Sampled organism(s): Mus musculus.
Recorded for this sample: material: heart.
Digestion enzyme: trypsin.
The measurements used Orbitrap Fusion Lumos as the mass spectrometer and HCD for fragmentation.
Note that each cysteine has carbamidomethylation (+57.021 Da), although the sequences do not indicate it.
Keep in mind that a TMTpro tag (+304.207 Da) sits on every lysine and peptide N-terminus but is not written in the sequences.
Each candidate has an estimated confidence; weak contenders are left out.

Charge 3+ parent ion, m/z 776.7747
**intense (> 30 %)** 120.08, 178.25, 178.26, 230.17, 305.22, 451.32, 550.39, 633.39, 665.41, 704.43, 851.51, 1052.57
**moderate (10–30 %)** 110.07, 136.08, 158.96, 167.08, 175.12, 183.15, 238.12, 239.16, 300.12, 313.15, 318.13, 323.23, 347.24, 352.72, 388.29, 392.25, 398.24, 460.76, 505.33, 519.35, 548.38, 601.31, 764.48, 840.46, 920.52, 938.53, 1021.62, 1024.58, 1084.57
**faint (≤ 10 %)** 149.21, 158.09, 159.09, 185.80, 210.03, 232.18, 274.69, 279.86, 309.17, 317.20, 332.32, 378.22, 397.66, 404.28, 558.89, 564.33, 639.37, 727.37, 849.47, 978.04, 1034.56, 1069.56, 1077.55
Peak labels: y1 +K (451.32), y2 +V (550.39), y3 +D (665.41), y4 +V (764.48), y7 +GIS (1021.62), b1 +S (392.25), b2 +L (505.33), b3 +Q (633.39), b4 +A (704.43), b6 +FS (938.53), b7 +N (1052.57), b6-H2O (920.52), b7-H2O (1034.56), a7 (1024.58), int. PSAG (313.15), imm F (120.08), cleaved tag (305.22)
Possible sequences: {"SLQAFSNPSAGISVDVK": "99%"}
Error: +1.7 ppm
Bonds covered: 11 of 16
From protein: 5'-3' exonuclease PLD4 (Pld4, Q8BG07)
Residues: 391-407
Organism: Mus musculus
Residues the ladder does not order: F5-S6, P8-A10, G11-S13